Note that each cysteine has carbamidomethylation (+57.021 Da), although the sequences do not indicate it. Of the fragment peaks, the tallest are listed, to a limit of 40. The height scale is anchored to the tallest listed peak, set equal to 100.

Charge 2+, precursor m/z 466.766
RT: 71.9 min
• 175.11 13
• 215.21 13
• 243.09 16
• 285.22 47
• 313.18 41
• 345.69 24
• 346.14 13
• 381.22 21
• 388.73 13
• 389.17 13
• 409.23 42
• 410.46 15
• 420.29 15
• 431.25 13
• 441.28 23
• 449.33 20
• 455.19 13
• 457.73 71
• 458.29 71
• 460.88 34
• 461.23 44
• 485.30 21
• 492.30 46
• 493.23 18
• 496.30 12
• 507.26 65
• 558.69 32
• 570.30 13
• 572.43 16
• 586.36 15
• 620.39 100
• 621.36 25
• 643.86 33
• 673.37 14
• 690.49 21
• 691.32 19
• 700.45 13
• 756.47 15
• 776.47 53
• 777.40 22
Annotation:
m/z 175.11: y1
m/z 313.18: b4
m/z 388.73: y7²⁺
m/z 441.28: b5
m/z 457.73: precursor-H2O²⁺
m/z 492.30: y4
m/z 493.23: y4 isotope
m/z 620.39: y5
m/z 621.36: y5 isotope
m/z 776.47: y7
m/z 777.40: y7 isotope
Putative IDs:
* GVGVQGFLR | 99%
PTMs: none
Formula: C42H69N13O11
Matched intensity: 38%
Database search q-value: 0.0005
Protein match: C2 domain-containing protein (AB1Y20_014132, A0AB34IHM8)
Position in protein: 130-138

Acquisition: Source organism: Prymnesium parvum. Conditions of this sample: strain: 12B1; material: lyophilized cell pellet; extract: tryptic peptides (urea/SDS lysate). Proteolytic enzyme: trypsin. Peptides were fragmented with CID and the spectra were recorded on Orbitrap Fusion. Fragment m/z values are accurate only to about 0.5.